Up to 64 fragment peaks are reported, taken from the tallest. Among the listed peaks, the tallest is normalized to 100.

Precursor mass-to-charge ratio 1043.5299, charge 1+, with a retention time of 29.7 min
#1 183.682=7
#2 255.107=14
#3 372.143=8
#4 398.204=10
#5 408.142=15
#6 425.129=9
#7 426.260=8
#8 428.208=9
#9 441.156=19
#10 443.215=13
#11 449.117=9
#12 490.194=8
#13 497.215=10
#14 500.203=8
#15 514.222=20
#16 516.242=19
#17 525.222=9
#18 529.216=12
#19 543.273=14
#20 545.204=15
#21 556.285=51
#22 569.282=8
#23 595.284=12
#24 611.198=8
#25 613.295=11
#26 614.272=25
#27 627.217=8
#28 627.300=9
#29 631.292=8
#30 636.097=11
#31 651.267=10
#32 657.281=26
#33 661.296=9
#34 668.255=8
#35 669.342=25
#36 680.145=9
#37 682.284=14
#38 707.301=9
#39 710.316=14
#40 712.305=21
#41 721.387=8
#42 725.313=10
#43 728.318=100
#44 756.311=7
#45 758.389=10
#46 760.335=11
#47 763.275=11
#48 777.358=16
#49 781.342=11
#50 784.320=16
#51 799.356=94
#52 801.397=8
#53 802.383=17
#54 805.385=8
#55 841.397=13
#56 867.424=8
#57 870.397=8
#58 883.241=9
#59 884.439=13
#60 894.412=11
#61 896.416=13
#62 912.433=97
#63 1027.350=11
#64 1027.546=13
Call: GEVADGQAALL
Confidence in the match: 0.99
Molecular formula: C44H74N12O17 | Theoretical neutral mass: 1042.5295 Da | Error: -6.6 ppm | Bond coverage: 6 of 10 | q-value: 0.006 | Organism: Homo sapiens | Neutral mass: 1042.523 Da
Peak assignments:
#1 183.682=7 <unassigned>
#2 255.107=14 <unassigned>
#3 372.143=8 <internal-ADGQ>
#4 398.204=10 <unassigned>
#5 408.142=15 <unassigned>
#6 425.129=9 <unassigned>
#7 426.260=8 <unassigned>
#8 428.208=9 <unassigned>
#9 441.156=19 <unassigned>
#10 443.215=13 <unassigned>
#11 449.117=9 <unassigned>
#12 490.194=8 <unassigned>
#13 497.215=10 <unassigned>
#14 500.203=8 <unassigned>
#15 514.222=20 <unassigned>
#16 516.242=19 <unassigned>
#17 525.222=9 <unassigned>
#18 529.216=12 <b6>
#19 543.273=14 <unassigned>
#20 545.204=15 <unassigned>
#21 556.285=51 <unassigned>
#22 569.282=8 <unassigned>
#23 595.284=12 <unassigned>
#24 611.198=8 <unassigned>
#25 613.295=11 <unassigned>
#26 614.272=25 <unassigned>
#27 627.217=8 <unassigned>
#28 627.300=9 <unassigned>
#29 631.292=8 <unassigned>
#30 636.097=11 <unassigned>
#31 651.267=10 <unassigned>
#32 657.281=26 <b7>
#33 661.296=9 <unassigned>
#34 668.255=8 <unassigned>
#35 669.342=25 <y7-18>
#36 680.145=9 <unassigned>
#37 682.284=14 <unassigned>
#38 707.301=9 <unassigned>
#39 710.316=14 <b8-18>
#40 712.305=21 <unassigned>
#41 721.387=8 <unassigned>
#42 725.313=10 <unassigned>
#43 728.318=100 <b8>
#44 756.311=7 <unassigned>
#45 758.389=10 <y8>
#46 760.335=11 <unassigned>
#47 763.275=11 <unassigned>
#48 777.358=16 <unassigned>
#49 781.342=11 <b9-18>
#50 784.320=16 <unassigned>
#51 799.356=94 <b9>
#52 801.397=8 <unassigned>
#53 802.383=17 <unassigned>
#54 805.385=8 <unassigned>
#55 841.397=13 <unassigned>
#56 867.424=8 <unassigned>
#57 870.397=8 <unassigned>
#58 883.241=9 <unassigned>
#59 884.439=13 <a10>
#60 894.412=11 <b10-18>
#61 896.416=13 <unassigned>
#62 912.433=97 <b10>
#63 1027.350=11 <unassigned>
#64 1027.546=13 <unassigned>

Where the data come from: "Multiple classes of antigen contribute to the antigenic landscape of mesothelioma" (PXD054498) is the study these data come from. The sample analysed here came from Homo sapiens. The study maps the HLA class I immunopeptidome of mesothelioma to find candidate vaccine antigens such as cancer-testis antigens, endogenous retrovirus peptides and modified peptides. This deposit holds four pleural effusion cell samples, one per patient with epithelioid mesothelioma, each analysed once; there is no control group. These peptides were analyzed without prior protease digestion. Mass spectrometer used: Bruker Daltonics timsTOF series.